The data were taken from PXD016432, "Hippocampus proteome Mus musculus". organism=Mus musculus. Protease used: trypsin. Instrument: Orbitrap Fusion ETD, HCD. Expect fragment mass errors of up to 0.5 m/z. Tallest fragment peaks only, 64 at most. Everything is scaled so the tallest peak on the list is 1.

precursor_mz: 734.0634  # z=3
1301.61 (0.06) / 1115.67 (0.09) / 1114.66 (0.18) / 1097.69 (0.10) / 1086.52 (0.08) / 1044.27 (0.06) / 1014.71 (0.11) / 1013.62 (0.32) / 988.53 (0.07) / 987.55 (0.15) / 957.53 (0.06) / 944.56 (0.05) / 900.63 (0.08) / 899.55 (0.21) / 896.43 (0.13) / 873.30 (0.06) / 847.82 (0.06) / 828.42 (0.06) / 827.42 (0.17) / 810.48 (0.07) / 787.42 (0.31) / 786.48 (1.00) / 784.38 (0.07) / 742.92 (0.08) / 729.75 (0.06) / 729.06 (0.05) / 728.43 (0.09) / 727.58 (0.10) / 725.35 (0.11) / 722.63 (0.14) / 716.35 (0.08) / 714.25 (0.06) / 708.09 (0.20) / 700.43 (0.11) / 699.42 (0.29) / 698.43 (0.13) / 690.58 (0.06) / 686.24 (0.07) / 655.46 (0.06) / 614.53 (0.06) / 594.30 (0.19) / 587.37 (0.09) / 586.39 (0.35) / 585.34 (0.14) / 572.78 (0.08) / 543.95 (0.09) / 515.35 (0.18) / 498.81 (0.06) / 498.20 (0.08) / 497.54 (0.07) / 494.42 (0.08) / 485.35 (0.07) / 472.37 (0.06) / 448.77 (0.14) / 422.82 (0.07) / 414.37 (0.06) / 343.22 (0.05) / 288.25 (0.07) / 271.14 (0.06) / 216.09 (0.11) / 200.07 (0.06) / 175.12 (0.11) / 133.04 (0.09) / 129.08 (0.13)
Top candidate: [Carbamyl]-GIKNELEC[Carbamidomethyl]VTNISLANIIR, probability 65%; or none of these, probability 35%
Neutral mass: 2199.168 Da
Peak identities: 175.12 y1 | 271.14 y2-NH3 | 288.25 y2 | 414.37 b7++ | 494.42 b8++ | 515.35 y4 | 543.95 b9++ | 585.34 b5 | 586.39 y5 | 587.37 y5 13C | 594.30 b10++ | 698.43 b6 | 699.42 y6 | 700.43 y6 13C | 708.09 b12++ | 786.48 y7 | 787.42 y7 13C | 810.48 b7-NH3 | 827.42 b7 | 828.42 b7 13C | 899.55 y8 | 987.55 b8 | 988.53 b8 13C | 1013.62 y9 or b18++ | 1086.52 b9 | 1114.66 y10 | 1115.67 y10 13C | 1301.61 b11